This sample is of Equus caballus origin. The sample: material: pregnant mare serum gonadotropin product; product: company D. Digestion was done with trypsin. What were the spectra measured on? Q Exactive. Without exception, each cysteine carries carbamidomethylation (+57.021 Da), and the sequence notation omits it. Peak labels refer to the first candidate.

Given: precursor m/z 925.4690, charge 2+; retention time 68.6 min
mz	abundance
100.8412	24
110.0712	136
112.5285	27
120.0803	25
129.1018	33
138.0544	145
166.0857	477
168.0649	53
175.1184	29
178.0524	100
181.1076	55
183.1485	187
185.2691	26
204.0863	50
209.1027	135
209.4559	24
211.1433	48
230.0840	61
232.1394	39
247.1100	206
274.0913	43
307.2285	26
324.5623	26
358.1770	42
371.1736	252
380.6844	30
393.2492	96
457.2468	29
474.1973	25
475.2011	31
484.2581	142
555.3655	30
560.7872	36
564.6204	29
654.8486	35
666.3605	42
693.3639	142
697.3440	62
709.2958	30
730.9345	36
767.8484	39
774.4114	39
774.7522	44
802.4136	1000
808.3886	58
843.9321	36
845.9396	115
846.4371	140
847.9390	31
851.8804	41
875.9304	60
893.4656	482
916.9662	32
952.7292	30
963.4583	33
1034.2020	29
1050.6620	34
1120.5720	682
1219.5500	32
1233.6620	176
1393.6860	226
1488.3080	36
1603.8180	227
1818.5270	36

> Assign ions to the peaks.
175.12 → y1 +R
232.14 → y2 +G
693.36 → y6
808.39 → y7 +D
1120.57 → y10 +PSK
560.79 → y10^2+
1233.66 → y11 +L
1393.69 → y12 +C
697.34 → y12^2+
1603.82 → y14 +PI
802.41 → y14^2+
875.93 → y15^2+ +M[Oxidation]
247.11 → b2 +VM[Oxidation]
457.25 → b4 +PI
843.93 → y15-64^2+
393.25 → b4-64
666.36 → b6-64
893.47 → parent-64^2+
183.15 → int PI-28
211.14 → int PI
358.18 → int M[Oxidation]PI
371.17 → int PIC
484.26 → int PICL

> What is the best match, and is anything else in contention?
VM[Oxidation]PICLPSKDYAQVGR 99%

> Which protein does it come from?
Haptoglobin (LOC100067869, F6XWM5), residues 222 to 237.

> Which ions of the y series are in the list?
y1, y2, y6, y7, y10, y11, y12, y14 and y15.

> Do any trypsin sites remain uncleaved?
Cleavage was missed after K9, for a total of 1.